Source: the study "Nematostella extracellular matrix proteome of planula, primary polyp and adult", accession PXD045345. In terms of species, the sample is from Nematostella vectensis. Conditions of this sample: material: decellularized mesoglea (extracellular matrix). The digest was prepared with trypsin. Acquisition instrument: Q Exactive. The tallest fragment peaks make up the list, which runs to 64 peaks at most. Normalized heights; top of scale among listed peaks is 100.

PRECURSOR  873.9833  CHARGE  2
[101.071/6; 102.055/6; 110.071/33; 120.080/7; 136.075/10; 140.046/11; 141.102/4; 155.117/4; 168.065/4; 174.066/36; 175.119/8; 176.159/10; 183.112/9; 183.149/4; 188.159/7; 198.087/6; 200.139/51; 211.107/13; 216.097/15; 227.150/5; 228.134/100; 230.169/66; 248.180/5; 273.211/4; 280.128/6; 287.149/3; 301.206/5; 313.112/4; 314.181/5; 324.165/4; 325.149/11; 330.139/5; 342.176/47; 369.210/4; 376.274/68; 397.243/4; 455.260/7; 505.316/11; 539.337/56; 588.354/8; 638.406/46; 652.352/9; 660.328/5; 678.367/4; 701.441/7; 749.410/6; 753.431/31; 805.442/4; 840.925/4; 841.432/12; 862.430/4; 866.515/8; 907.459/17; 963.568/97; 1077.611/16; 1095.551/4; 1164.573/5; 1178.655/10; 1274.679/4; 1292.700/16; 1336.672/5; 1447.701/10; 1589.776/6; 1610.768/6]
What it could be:
1. NLNINTNPLDVYK(+229.16)	very high
PTMs: a TMT 6/10/11-plex tag on K13 | Elemental formula: C75[13C]4H128N19[15N]O24 | Mass error: +0.3 ppm | Share of listed intensity explained: 68% | Order taken from the database: N1-L2
Explained peaks: 376.274: y1 | 539.337: y2 | 638.406: y3 | 753.431: y4 | 866.515: y5 | 963.568: y6 | 1077.611: y7 | 1178.655: y8 | 1292.700: y9 | 228.134: b2 | 342.176: b3 | 455.260: b4 | 1274.679: y9-H2O | 211.107: b2-NH3 | 324.165: b3-H2O | 325.149: b3-NH3 | 200.139: a2 | 314.181: a3 | 198.087: NT-H2O internal | 216.097: NT internal | 330.139: NTN internal | 136.075: immonium Y | 230.169: whole tag